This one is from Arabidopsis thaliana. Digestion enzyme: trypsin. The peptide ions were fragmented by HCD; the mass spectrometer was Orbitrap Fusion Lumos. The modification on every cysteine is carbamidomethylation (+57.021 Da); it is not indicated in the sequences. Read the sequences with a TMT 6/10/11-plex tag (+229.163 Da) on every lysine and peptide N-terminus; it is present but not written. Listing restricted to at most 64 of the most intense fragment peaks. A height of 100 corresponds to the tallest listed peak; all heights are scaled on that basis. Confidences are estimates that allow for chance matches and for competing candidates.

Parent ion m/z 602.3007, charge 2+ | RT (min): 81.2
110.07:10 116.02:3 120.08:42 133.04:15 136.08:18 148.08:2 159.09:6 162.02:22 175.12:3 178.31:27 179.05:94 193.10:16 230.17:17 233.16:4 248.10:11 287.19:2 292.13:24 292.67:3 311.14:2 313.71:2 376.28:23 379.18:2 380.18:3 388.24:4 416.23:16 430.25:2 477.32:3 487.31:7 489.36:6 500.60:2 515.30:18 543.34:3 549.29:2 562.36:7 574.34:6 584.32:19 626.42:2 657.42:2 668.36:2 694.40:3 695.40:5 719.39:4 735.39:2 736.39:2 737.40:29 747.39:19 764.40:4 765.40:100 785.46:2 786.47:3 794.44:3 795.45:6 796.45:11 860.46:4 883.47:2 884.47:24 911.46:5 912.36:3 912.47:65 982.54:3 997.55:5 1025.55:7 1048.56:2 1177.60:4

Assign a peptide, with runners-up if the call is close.
GEVSYFIC
Confidence: 0.99
Also possible: none in contention

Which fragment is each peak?
179.05 y1, 292.13 y2, 287.19 b1, 416.23 b2, 515.30 b3, 765.40 b5, 912.47 b6, 1025.55 b7, 584.32 b4-H2O, 747.39 b5-H2O, 388.24 a2, 487.31 a3, 737.40 a5, 884.47 a6, 997.55 a7, 311.14 int(YF), 120.08 immonium F, 133.04 immonium C(cam), 136.08 immonium Y, 230.17 tag ion